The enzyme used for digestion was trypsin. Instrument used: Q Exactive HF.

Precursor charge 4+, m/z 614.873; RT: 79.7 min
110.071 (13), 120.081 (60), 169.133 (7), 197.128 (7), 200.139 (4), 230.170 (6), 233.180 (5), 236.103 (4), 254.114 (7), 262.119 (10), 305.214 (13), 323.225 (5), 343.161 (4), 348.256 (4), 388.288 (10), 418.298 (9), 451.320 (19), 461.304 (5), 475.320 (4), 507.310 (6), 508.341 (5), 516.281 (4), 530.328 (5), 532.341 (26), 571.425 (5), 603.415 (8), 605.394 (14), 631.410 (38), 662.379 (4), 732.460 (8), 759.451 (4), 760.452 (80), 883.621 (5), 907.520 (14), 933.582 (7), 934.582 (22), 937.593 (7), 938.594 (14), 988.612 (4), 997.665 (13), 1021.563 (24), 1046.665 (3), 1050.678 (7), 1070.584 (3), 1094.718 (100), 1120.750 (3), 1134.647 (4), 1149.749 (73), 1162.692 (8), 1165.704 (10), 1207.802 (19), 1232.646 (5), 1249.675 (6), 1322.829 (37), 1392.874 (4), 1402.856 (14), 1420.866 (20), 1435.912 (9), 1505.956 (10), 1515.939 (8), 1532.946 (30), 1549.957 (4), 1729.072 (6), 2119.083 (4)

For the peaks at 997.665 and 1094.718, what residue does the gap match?
Difference 97.053, in line with proline (P) (residue mass 97.053).

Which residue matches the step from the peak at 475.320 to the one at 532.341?
Taking the difference yields 57.021, in agreement with glycine (G), residue mass 57.021.

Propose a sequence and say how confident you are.
#1 [TMTpro]-LGGVEFNIDLPNK[TMTpro]K[TMTpro] (99%)

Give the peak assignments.
mz,ion
120.081,immonium F
262.119,int FN
305.214,intact tag
343.161,int NID
418.298,b_1
451.320,y_1
475.320,b_2
532.341,b_3
603.415,a_4
631.410,b_4
732.460,a_5
760.452,b_5
883.621,y_2
907.520,b_6
997.665,y_3
1021.563,b_7
1094.718,y_4
1134.647,b_8
1207.802,y_5
1232.646,b_9-NH3
1249.675,b_9
1322.829,y_6
1435.912,y_7
1549.957,y_8